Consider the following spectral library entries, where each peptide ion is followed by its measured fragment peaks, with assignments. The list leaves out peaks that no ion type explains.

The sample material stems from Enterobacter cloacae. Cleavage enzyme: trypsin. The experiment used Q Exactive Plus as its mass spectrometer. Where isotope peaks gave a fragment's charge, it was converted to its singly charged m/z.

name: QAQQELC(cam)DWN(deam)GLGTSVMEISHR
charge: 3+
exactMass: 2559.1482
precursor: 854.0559
| m/z | Relative intensity | label |
| :--- | :--- | :--- |
| 200.103 | 0.12 | b2 |
| 311.135 | 0.25 | b3-NH3 |
| 312.180 | 0.11 | y2 |
| 328.162 | 0.16 | b3 |
| 399.211 | 0.35 | y3 |
| 439.195 | 0.15 | b4-NH3 |
| 512.296 | 0.25 | y4 |
| 568.237 | 0.31 | b5-NH3 |
| 641.340 | 0.27 | y5 |
| 701.353 | 0.11 | y13++ |
| 772.377 | 0.69 | y6 |
| 871.447 | 0.26 | y7 |
| 931.915 | 0.12 | y16++ |
| 955.395 | 0.13 | b8-H2O |
| 956.387 | 0.11 | b8-NH3 |
| 958.472 | 0.69 | y8 |
| 1059.524 | 0.28 | y9 |
| 1098.532 | 0.10 | y10-H2O |
| 1116.547 | 1.00 | y10 |
| 1229.629 | 0.36 | y11 |
| 1286.656 | 0.34 | y12 |
| 1313.528 | 0.10 | b11-H2O |
| 1401.688 | 0.65 | y13 |
| 1587.764 | 0.35 | y14 |
| 1975.911 | 0.10 | y17 |
Chance of being right: 95%